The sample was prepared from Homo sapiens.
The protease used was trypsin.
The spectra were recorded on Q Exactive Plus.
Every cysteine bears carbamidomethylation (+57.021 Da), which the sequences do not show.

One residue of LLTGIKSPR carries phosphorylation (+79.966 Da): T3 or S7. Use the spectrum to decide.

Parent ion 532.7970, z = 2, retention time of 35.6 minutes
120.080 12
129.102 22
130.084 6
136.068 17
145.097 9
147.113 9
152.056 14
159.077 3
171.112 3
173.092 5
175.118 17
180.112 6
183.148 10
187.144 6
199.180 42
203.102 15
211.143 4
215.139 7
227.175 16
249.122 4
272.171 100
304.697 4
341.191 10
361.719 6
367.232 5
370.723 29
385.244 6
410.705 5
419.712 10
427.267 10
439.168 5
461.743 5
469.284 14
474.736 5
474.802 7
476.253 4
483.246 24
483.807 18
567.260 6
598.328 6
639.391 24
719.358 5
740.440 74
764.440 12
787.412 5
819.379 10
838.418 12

The modified site is S7, giving LLTGIKS[Phospho]PR. Putting the modification on S7 matches b4 at 385.244, y3 at 439.168 and y4 at 567.260; putting it on T3 does not.

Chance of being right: 0.99
Peak assignments: 175.118: y1 | 272.171: y2 | 439.168: y3 | 567.260: y4 | 838.418: y7 | 419.712: y7++ | 476.253: y8++ | 227.175: b2 | 385.244: b4 | 341.191: y3-H3PO4 | 469.284: y4-H3PO4 | 639.391: y6-H3PO4 | 719.358: y6-H2O | 740.440: y7-H3PO4 | 370.723: y7-H3PO4++ | 410.705: y7-H2O++ | 427.267: y8-H3PO4++ | 367.232: b4-H2O | 199.180: a2 | 483.807: prec-H3PO4++ | 159.077: internal TG | 171.112: internal GI | 187.144: internal LT-CO | 215.139: internal LT